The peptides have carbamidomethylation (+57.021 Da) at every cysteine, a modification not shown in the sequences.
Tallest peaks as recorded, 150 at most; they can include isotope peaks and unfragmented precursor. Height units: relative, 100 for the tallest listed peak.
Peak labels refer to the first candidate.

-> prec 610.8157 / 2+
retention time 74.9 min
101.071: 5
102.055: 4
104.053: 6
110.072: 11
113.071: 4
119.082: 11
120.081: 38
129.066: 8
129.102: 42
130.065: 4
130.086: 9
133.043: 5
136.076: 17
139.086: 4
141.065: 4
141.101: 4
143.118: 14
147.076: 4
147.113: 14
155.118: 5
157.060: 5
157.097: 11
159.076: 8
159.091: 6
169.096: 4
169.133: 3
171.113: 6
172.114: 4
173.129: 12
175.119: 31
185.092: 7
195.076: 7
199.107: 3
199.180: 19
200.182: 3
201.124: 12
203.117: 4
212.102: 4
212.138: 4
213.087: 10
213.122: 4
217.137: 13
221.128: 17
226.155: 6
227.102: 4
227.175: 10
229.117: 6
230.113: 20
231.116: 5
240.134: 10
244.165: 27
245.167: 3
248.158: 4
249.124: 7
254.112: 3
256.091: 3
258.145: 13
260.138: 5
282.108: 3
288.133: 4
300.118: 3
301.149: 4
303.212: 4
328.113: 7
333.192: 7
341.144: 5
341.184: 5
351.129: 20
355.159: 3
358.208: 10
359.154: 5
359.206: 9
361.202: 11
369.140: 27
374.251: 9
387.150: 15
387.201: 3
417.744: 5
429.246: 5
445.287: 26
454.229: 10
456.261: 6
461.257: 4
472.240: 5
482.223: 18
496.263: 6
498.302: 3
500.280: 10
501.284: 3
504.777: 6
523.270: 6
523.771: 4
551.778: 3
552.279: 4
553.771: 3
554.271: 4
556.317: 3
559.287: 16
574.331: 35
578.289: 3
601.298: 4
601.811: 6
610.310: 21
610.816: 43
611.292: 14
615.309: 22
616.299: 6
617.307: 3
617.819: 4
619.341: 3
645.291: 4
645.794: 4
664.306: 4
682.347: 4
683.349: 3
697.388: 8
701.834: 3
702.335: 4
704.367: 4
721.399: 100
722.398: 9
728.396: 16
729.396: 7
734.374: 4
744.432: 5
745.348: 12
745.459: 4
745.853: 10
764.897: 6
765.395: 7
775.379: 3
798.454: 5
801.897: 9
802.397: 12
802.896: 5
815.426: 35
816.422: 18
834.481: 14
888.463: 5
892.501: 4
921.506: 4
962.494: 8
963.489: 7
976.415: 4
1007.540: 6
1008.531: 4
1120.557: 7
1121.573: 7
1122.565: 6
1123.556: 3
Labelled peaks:
imm Q: 101.071
imm E: 102.055
imm F: 120.081
y1: 175.119
a2: 185.092
b2-H2O: 195.076
b2: 213.087
b3-H2O: 282.108
b3: 300.118
y2: 303.212
a4: 359.154
y6^2: 361.202
b4-H2O: 369.140
y3: 374.251
b4: 387.150
y7^2: 417.744
y4: 445.287
y8^2: 461.257
b5-H2O: 482.223
y9-NH3^2: 496.263
y9^2: 504.777
y5-H2O: 556.317
y5: 574.331
p-H2O^2: 601.811
p^2: 610.816
y6-NH3: 704.367
y6: 721.399
y6 M+1: 722.398
y7: 834.481
y8: 921.506
Top hit: [-17.0265]-QTSSIFEAAKR, very strong
Modifications: cyclisation to pyroglutamate on the N-terminus; Precursor mass error: -2.3 ppm; Share of listed intensity explained: 33%; Backbone bonds with an ion: 9 of 10; From protein: Patatin-like phospholipase domain-containing protein 6 (Pnpla6, Q3TRM4); Location: 481-491; Stretches of unproven order: Q1-T2

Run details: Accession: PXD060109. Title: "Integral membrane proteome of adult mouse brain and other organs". Sample origin: Mus musculus. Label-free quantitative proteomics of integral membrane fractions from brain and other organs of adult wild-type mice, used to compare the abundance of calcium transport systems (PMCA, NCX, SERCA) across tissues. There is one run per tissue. The sample: genotype: wild type; material: kidney; extract: integral membrane fraction (carbonate-extracted); time: adult. Proteins were subjected to digestion with trypsin.